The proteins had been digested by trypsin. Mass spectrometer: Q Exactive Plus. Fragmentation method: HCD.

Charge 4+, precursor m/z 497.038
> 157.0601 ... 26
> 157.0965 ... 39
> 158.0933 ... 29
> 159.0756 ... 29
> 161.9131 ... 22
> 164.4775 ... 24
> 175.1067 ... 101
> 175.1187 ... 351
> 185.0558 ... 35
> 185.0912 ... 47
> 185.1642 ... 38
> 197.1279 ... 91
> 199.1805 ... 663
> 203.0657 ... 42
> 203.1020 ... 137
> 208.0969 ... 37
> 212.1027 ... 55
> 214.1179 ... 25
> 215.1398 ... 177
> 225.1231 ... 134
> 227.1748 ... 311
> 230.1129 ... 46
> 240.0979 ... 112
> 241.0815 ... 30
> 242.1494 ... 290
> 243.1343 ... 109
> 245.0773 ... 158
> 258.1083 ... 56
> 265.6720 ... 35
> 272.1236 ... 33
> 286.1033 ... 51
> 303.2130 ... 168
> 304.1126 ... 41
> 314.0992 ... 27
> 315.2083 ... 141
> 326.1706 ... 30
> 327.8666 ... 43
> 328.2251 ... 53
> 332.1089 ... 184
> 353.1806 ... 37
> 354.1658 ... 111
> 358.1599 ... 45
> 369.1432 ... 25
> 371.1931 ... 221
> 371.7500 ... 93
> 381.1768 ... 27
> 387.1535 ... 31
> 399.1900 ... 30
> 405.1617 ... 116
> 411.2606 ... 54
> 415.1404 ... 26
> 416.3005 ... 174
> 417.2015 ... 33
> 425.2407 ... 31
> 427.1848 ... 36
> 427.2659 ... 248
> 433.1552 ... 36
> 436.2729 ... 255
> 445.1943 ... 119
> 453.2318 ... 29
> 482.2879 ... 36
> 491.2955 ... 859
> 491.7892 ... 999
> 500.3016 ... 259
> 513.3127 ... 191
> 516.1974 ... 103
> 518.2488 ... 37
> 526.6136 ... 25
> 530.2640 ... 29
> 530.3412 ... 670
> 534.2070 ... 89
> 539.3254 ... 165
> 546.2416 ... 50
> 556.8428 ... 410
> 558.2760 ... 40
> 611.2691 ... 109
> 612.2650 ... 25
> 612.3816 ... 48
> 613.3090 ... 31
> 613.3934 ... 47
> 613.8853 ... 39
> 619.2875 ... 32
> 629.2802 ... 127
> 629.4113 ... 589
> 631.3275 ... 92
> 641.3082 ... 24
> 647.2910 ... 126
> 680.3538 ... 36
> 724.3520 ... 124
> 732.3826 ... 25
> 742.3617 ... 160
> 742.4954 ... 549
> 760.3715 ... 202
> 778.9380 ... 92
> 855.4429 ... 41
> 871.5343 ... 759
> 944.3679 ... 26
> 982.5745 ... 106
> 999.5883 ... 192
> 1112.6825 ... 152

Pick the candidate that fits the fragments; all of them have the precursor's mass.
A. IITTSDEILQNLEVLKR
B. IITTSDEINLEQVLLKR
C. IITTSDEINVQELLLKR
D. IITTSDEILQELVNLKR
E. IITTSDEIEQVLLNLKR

The answer is D. How many b and y ions does each candidate match? 15 for A, 11 for B, 11 for C, 21 for D and 13 for E.

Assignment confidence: 99%
Peak annotations:
mz,ion
491.7892,y8-NH3²⁺
491.2955,y8-H2O²⁺
871.5343,y7
530.3412,y4
199.1805,a2
629.4113,y5
742.4954,y6
556.8428,y9²⁺
175.1187,y1
227.1748,b2
242.1494,int. LQ
500.3016,y8²⁺
436.2729,y7²⁺
427.2659,y7-H2O²⁺
371.1931,int. LQE
760.3715,b7
999.5883,y8
513.3127,y4-NH3
332.1089,int. SDE
215.1398,int. IT
416.3005,y3
303.2130,y2
742.3617,b7-H2O
245.0773,int. DE
1112.6825,y9
315.2083,y5²⁺
203.1020,int. TT
225.1231,int. EI-H2O
445.1943,int. SDEI
405.1617,int. TTSD
240.0979,int. QE-H2O
243.1343,int. EI
982.5745,y8-NH3
175.1067,int. TT-CO
371.7500,y6²⁺
631.3275,b6
778.9380,y13²⁺
197.1279,int. IT-H2O
258.1083,int. QE
411.2606,b4-H2O
328.2251,b3
286.1033,int. TSD-H2O
612.3816,y5-NH3
613.3934,y10²⁺
185.0912,int. TT-H2O
230.1129,int. QE-CO
358.1599,int. DEI
203.0657,int. SD
855.4429,b8-H2O
304.1126,int. TSD
353.1806,int. LQE-H2O
433.1552,int. TSDE
185.0558,int. SD-H2O
265.6720,y4²⁺
613.3090,b6-H2O
158.0933,y1-NH3
314.0992,int. SDE-H2O
732.3826,a7
214.1179,int. VN